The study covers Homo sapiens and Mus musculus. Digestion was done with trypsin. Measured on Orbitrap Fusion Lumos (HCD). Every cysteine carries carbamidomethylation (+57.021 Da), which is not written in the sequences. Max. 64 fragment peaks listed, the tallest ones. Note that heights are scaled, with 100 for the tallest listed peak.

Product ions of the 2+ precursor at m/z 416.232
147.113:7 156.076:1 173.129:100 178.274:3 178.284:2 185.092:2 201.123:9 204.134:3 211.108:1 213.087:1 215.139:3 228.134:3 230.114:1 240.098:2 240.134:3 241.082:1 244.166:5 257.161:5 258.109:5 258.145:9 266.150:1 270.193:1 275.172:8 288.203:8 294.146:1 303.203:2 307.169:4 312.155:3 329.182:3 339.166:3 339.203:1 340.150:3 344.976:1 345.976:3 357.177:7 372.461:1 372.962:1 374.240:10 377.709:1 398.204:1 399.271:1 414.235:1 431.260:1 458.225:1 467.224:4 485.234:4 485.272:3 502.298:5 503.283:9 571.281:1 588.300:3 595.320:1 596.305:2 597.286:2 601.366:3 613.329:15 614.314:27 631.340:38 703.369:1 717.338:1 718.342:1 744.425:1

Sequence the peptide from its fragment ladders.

The precursor at m/z 416.232, charge 2+, has a neutral mass of 830.449 Da.

Here is the y series, read from the C-terminus and starting from water plus a proton (19.018):
y1 147.113: +128.095 = K
y2 275.172: +128.059 = Q
y3 374.240: +99.068 = V
y4 503.283: +129.043 = E
y5 631.340: +128.057 = Q
y6 744.425: +113.085 = L/I
End of the y ladder to MH+: 87.03 = S

b-ion ladder, read starting at the N-terminus, from a single proton (1.007):
b2 201.123: +200.116 = maybe L/I + S, or T + V; order not shown
b3 329.182: +128.059 = Q
b4 458.225: +129.043 = E
Remainder from the last b ion to MH+ minus water: 355.22 = a stretch of undetermined residues

The matched peptide is SIQEVQK, calculated mass 830.450 Da. Caveat: nothing in these steps tells L from I.

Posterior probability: 0.99
Explained peaks: y1 147.113, a2 173.129, b2 201.123, int. VQ 228.134, int. QE-CO 230.114, int. QE-H2O 240.098, y2-H2O 257.161, int. QE 258.109, y2-NH3 258.145, y2 275.172, y5-H2O++ 307.169, b3-NH3 312.155, b3 329.182, int. QEV-H2O 339.166, int. QEV 357.177, y3 374.240, b4 458.225, int. QEVQ 485.234, y4-H2O 485.272, y4 503.283, y5-H2O 613.329, y5-NH3 614.314, y5 631.340, y6 744.425